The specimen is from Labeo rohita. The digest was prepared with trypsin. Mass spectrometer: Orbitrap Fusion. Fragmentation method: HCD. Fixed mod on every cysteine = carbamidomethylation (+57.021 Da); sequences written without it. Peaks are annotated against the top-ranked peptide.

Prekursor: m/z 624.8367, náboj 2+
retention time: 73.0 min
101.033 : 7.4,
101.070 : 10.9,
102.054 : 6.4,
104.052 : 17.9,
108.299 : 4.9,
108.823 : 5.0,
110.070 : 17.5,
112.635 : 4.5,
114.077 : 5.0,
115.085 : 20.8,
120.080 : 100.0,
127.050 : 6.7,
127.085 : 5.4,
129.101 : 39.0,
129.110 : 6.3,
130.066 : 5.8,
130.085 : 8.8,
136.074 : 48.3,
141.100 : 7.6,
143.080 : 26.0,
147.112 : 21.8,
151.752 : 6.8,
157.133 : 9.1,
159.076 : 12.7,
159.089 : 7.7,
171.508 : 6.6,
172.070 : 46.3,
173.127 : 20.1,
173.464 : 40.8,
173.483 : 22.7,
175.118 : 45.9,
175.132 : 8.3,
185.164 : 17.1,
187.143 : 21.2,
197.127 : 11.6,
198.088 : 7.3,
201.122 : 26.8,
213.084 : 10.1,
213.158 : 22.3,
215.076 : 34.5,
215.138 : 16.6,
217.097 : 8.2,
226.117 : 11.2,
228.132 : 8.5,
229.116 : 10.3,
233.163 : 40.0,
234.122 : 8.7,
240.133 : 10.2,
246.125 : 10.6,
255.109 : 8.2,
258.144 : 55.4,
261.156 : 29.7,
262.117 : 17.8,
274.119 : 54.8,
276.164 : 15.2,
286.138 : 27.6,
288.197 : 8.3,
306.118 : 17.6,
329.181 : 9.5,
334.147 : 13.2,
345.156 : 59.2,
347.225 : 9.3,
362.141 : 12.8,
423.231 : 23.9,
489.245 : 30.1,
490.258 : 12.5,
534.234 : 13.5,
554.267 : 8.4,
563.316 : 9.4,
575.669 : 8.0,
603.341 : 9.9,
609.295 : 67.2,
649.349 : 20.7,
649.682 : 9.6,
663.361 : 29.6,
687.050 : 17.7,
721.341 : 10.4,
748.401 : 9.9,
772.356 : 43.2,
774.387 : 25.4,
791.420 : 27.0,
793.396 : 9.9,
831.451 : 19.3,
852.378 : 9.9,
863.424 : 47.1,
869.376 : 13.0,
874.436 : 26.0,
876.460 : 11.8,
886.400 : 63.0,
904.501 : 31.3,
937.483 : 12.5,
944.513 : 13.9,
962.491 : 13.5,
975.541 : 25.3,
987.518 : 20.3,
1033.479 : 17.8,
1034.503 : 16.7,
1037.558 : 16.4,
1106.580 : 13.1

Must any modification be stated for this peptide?
Yes, carbamylation on the N-terminus.

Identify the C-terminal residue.
Lysine, symbol K.

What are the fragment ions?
{"y1+": 147.112, "y3+": 347.225, "y6+": 663.361, "y7+": 791.420, "y8+": 904.501, "y9+": 975.541, "y10+": 1106.580, "b1+": 143.080, "b2+": 274.119, "b3+": 345.156, "y1-H2O+": 129.101, "y1-NH3+": 130.085, "a1+": 115.085, "a2+": 246.125, "immonium Q": 101.070, "immonium M": 104.052}

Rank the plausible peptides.
(carb)-VMALQTSQSLK
Chance of being right: 0.85
Lower-ranked matches: anything else, probability 0.15

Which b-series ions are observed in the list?
b1, b2 and b3.

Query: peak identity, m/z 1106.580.
That's y10+ at m/z 1106.580, in other words the last 10 residues (MALQTSQSLK), charge 1+.

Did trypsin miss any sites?
Zero.